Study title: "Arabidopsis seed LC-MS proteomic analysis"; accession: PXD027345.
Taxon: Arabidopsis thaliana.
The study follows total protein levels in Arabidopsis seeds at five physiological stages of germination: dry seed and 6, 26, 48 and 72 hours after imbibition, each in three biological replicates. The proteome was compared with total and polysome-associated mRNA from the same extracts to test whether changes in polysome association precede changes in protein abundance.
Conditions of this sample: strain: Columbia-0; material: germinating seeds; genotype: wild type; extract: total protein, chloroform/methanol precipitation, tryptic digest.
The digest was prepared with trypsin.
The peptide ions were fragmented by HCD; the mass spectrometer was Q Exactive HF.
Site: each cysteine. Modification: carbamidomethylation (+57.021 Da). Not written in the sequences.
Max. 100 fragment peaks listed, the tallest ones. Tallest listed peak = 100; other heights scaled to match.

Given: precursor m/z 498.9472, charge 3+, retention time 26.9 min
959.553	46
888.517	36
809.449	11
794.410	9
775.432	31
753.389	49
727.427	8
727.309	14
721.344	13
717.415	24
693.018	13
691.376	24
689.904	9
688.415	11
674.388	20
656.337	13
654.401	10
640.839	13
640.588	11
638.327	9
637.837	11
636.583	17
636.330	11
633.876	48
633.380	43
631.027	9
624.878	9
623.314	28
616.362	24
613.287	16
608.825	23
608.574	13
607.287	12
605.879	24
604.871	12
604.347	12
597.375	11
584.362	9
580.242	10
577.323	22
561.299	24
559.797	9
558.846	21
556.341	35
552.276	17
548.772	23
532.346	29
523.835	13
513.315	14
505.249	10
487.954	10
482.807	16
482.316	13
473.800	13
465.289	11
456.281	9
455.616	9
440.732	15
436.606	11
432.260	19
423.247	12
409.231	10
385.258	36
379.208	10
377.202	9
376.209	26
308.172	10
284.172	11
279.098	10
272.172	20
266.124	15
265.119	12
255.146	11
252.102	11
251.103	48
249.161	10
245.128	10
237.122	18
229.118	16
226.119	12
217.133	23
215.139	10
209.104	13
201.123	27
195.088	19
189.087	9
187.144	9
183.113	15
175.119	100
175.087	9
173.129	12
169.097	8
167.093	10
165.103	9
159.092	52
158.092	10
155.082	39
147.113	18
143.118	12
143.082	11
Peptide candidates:
1. LDLGHALTLEKER, probability 0.99
Intensity explained: 23%
Bond coverage: 10 of 12
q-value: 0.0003
Fragment matches:
| m/z | ion |
|---|---|
| 158.092 | y1-NH3+ |
| 175.119 | y1+ |
| 201.123 | a2+ |
| 229.118 | b2+ |
| 266.124 | internal GHA |
| 308.172 | internal LGH |
| 379.208 | internal LGHA |
| 432.260 | y3+ |
| 561.299 | y4+ |
| 577.323 | y10++ |
| 674.388 | y5+ |
| 691.376 | y12++ |
| 775.432 | y6+ |
| 888.517 | y7+ |
| 959.553 | y8+ |